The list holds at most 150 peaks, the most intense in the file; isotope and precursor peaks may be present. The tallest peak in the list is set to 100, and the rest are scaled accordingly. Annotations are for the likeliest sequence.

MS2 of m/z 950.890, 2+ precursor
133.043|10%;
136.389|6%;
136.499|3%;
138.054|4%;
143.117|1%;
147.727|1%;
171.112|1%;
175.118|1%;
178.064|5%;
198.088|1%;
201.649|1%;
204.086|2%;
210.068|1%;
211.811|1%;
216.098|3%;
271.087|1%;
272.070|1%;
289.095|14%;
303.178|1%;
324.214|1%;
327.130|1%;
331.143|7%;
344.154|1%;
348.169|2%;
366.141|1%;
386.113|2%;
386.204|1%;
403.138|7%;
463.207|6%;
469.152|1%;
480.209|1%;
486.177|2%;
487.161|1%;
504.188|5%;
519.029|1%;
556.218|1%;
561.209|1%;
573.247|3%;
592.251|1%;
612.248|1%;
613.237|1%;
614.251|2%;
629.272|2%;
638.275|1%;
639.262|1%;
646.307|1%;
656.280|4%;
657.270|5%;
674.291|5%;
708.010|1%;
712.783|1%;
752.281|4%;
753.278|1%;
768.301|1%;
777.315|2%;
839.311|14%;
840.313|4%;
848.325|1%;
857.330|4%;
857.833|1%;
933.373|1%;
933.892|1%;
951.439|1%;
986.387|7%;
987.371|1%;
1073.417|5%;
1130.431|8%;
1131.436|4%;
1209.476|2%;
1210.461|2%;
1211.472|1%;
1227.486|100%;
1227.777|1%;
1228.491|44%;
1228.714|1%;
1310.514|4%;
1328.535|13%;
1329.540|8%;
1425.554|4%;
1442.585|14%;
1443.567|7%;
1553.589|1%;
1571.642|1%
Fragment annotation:
- 175.118: y1 +R
- 303.178: y2 +Q
- 463.207: y3 +C[Carbamidomethyl]
- 592.251: y4 +E
- 752.281: y5 +C[Carbamidomethyl]
- 839.311: y6 +S
- 986.387: y7 +F
- 1073.417: y8 +S
- 1130.431: y9 +G
- 1227.486: y10 +P
- 614.251: y10^2
- 1328.535: y11 +T
- 1442.585: y12 +N
- 171.112: b2 +GI
- 331.143: b3 +C[Carbamidomethyl]
- 573.247: b5 +QN
- 674.291: b6 +T
- 1209.476: y10-18
- 1210.461: y10-17
- 1310.514: y11-18
- 1425.554: y12-17
- 712.783: y12-18^2
- 1553.589: y13-17
- 777.315: y13-17^2
- 857.330: y14-17^2
- 556.218: b5-17
- 656.280: b6-18
- 657.270: b6-17
- 143.117: a2
- 198.088: internal NT-18
- 216.098: internal NT
- 289.095: internal C[Carbamidomethyl]Q
- 344.154: internal QNT
- 403.138: internal C[Carbamidomethyl]QN
- 504.188: internal C[Carbamidomethyl]QNT
- 133.043: imm(C(cam))
- 753.278: y5 13C
- 840.313: y6 13C
- 857.833: y14-17^2 13C
- 1131.436: y9 13C
- 1211.472: y10-17 13C
- 1228.491: y10 13C
- 1329.540: y11 13C
Plausible peptides:
1. GIC[Carbamidomethyl]QNTPGSFSC[Carbamidomethyl]EC[Carbamidomethyl]QR (near certain)
Formula: C74H117N25O28S3; Calculated mass: 1899.7662 Da; Bonds covered: 14 of 15; From protein: Fibrillin-2 (FBN2, P35556); Position in protein: 2586-2601

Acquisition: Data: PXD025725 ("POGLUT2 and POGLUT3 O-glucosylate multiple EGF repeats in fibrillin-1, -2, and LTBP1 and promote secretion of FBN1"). organism=Homo sapiens. Sample details: strain: HEK293T; material: recombinant protein purified from conditioned medium; genotype: wild type; protein: FBN2 C-terminal fragment. Protease used: trypsin. The instrument was Q Exactive, and the fragmentation method was HCD.